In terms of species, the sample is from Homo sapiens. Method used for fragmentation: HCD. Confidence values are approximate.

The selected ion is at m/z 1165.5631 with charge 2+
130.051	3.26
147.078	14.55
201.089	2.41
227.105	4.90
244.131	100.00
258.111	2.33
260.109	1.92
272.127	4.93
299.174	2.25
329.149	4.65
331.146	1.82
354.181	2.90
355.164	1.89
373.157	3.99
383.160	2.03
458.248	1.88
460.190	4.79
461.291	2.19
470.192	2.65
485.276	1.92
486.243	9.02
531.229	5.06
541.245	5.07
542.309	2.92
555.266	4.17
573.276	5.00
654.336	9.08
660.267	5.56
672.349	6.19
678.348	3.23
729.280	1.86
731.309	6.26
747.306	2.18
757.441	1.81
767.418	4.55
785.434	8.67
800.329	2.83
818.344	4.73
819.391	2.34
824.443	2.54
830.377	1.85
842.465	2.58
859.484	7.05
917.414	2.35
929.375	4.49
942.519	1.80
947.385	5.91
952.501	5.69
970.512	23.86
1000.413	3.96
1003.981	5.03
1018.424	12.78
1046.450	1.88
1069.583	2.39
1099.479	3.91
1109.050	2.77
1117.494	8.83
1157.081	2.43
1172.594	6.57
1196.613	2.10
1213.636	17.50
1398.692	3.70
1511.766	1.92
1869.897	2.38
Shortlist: {"AEAMQEASEAVPSGMLSVLGQPQ": "98%"}
Mods: none
Theoretical neutral mass: 2329.0930 Da
Protein: Malonyl-CoA-acyl carrier protein transacylase, mitochondrial (MCAT, Q8IVS2)
Taxon: Homo sapiens
Precursor neutral mass: 2329.112 Da
Stretches of unproven order: A1-E2, M4-Q5, P12-Q21
Explained peaks:
130.051	3.26 y1-NH3
147.078	14.55 y1
201.089	2.41 b2
227.105	4.90 y2-NH3
244.131	100.00 y2
258.111	2.33 internal QE
260.109	1.92 internal MQ
272.127	4.93 b3
299.174	2.25 internal LGQ
329.149	4.65 internal QEA
331.146	1.82 internal AMQ
354.181	2.90 y3-H2O
355.164	1.89 y3-NH3
373.157	3.99 internal PSGM
383.160	2.03 none
458.248	1.88 none
460.190	4.79 internal EAMQ
461.291	2.19 none
470.192	2.65 none
485.276	1.92 none
486.243	9.02 internal PSGML
531.229	5.06 b5
541.245	5.07 none
542.309	2.92 none
555.266	4.17 none
573.276	5.00 internal PSGMLS
654.336	9.08 none
660.267	5.56 b6
672.349	6.19 none
678.348	3.23 none
729.280	1.86 none
731.309	6.26 b7
747.306	2.18 none
757.441	1.81 none
767.418	4.55 none
785.434	8.67 none
800.329	2.83 b8-H2O
818.344	4.73 b8
819.391	2.34 none
824.443	2.54 none
830.377	1.85 none
842.465	2.58 none
859.484	7.05 none
917.414	2.35 none
929.375	4.49 b9-H2O
942.519	1.80 none
947.385	5.91 b9
952.501	5.69 none
970.512	23.86 none
1000.413	3.96 b10-H2O
1003.981	5.03 none
1018.424	12.78 b10
1046.450	1.88 none
1069.583	2.39 none
1099.479	3.91 b11-H2O
1109.050	2.77 none
1117.494	8.83 b11
1157.081	2.43 none
1172.594	6.57 none
1196.613	2.10 y12-NH3
1213.636	17.50 y12
1398.692	3.70 none
1511.766	1.92 none
1869.897	2.38 none